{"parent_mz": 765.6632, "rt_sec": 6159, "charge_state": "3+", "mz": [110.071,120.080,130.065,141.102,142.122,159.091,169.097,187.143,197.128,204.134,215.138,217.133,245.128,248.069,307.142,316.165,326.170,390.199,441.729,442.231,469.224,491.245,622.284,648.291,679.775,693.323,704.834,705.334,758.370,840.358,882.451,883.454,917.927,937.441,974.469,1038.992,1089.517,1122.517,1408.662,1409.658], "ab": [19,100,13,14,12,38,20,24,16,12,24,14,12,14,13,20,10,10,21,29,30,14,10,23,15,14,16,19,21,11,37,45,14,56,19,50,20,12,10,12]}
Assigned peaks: 204.134 y1 +K[Carbamidomethyl]; 390.199 y3 +GE; 491.245 y4 +T; 622.284 y5 +M; 693.323 y6 +A; 937.441 y8 +PF; 469.224 y8^2; 1122.517 y10 +NA; 248.069 b2 +SC[Carbamidomethyl]; 316.165 internal APF; 120.080 imm. F; 159.091 imm. W
Best match: SC[Carbamidomethyl]STFEQWFNAPFAMTGEK[Carbamidomethyl] - 0.35

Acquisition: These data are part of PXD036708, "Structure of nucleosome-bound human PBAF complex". Taxon: Homo sapiens. PBAF (expressed in Expi293F cells) mixed 1:1 with acetylated nucleosome plus ADP-BeF3, cross-linked with DSS, acetone precipitated, reduced, alkylated, trypsin digested, C18 desalted; EASY-nLC, Q Exactive DDA, pLink2 analysis. Sample details: strain: Expi293F; material: purified recombinant PBAF complex bound to acetylated nucleosome; treatment: DSS cross-linking with ADP-BeF3. Protease used: trypsin. Setup: Q Exactive, HCD.